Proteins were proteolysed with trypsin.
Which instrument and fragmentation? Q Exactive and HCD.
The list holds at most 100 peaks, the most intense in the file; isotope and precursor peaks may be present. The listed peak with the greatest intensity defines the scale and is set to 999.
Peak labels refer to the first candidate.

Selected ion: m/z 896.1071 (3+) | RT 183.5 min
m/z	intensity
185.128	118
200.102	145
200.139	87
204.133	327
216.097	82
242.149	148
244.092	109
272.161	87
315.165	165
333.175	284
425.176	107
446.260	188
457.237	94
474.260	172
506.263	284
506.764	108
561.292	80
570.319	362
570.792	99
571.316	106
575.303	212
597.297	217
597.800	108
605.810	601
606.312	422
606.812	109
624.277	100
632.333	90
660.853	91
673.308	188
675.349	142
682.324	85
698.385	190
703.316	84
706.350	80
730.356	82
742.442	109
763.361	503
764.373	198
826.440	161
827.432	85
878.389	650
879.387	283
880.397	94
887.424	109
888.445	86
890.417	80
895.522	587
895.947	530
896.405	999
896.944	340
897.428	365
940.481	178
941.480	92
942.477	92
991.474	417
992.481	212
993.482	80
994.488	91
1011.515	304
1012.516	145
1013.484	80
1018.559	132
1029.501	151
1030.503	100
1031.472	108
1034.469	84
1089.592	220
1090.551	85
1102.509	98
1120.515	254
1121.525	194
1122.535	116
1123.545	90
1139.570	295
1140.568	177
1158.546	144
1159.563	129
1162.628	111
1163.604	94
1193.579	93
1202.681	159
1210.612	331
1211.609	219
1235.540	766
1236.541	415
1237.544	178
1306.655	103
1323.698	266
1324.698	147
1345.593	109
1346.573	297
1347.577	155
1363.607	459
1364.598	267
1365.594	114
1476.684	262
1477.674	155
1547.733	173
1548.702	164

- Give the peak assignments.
  y2 +GK at 204.13; y3 +E at 333.18; y4 +I at 446.26; y5 +E at 575.30; y7 +GM at 763.36; y8 +D at 878.39; y9 +L at 991.47; y10 +E at 1120.52; y11 +D at 1235.54; y12 +Q at 1363.61; y13 +L at 1476.68; y14 +A at 1547.73; b2 +KA at 200.14; b4 +QE at 457.24; b5 +I at 570.32; b6 +Q at 698.39; b7 +Q at 826.44; b8 +N at 940.48; b9 +A at 1011.52; b9^2+ at 506.26; b10 +Q at 1139.57; b11 +A at 1210.61; b11^2+ at 605.81; b12 +L at 1323.70; y3-H2O at 315.17; y10-H2O at 1102.51; y12-H2O at 1345.59; y12-NH3 at 1346.57; b9-NH3 at 994.49; b10-H2O^2+ at 561.29; b11-NH3 at 1193.58; b11-NH3^2+ at 597.30; precursor-NH3^3+ at 890.42; AL internal at 185.13; AQ internal at 200.10; QD-CO internal at 216.10; IQ internal at 242.15; QD internal at 244.09; b9^2+ iso1 at 506.76; b11-NH3^2+ iso1 at 597.80; b11^2+ iso1 at 606.31; b11^2+ iso2 at 606.81; y8 iso1 at 879.39; y8 iso2 at 880.40; b8 iso1 at 941.48; b8 iso2 at 942.48; y9 iso1 at 992.48; y9 iso2 at 993.48; b9 iso1 at 1012.52; y10 iso1 at 1121.53; y10 iso2 at 1122.54; y10 iso3 at 1123.55; b10 iso1 at 1140.57; b11 iso1 at 1211.61; y11 iso1 at 1236.54; y11 iso2 at 1237.54; b12 iso1 at 1324.70; y12-NH3 iso1 at 1347.58

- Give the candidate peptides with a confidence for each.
  KAQEIQQNAQALQDELDGMEIEGK (prob. 99%)

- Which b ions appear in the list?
  b2, b4, b5, b6, b7, b8, b9, b10, b11 and b12.